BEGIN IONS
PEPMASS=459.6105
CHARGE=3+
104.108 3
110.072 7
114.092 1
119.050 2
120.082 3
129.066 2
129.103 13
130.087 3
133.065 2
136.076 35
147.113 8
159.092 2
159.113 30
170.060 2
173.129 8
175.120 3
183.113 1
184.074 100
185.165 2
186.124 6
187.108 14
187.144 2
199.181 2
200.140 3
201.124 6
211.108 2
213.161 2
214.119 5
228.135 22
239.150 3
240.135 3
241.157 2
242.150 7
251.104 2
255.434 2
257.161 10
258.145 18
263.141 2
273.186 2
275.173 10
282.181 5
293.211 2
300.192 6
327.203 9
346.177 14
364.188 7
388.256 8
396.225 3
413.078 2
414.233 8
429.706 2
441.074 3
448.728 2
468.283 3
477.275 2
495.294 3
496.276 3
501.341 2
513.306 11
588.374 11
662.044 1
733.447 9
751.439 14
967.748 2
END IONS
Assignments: 147.11 -> y1 +K; 275.17 -> y2 +Q; 388.26 -> y3 +I; 501.34 -> y4 +L; 588.37 -> y5 +S; 751.44 -> y6 +Y; 187.11 -> b2 +SV; 300.19 -> b3 +L; 414.23 -> b4 +N; 513.31 -> b5 +V; 129.10 -> y1-H2O; 130.09 -> y1-NH3; 257.16 -> y2-H2O; 258.15 -> y2-NH3; 282.18 -> b3-H2O; 396.23 -> b4-H2O; 495.29 -> b5-H2O; 496.28 -> b5-NH3; 159.11 -> a2; 327.20 -> int. VLN; 346.18 -> int. LYS-H2O; 364.19 -> int. LYS; 477.28 -> int. LYSL; 136.08 -> imm. Y
Ranked matches:
  SVLNVLYSLIQK: 0.99
Modified residues: none | Molecular formula: C64H109N15O18 | Monoisotopic mass: 1375.8075 Da | Precursor mass error: +1.6 ppm | Matched intensity: 52% | Bonds covered: 10 of 11 | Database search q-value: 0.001 | Protein match: Eukaryotic translation initiation factor 3 subunit L (NCU06279, Q7SB62) | Position in protein: 150-161 | Specificity: one end was not made by the enzyme | Residues the ladder does not order: S1-V2

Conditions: Source organism: Neurospora crassa. Sample conditions: strain: FGSC 2489; genotype: wild type; medium: Vogel's salts, pre-grown on 2% sucrose; treatment: D-xylose; dose: 2 mM; time: 2 minute. The protein sample was treated with trypsin for digestion. The data come from Q Exactive.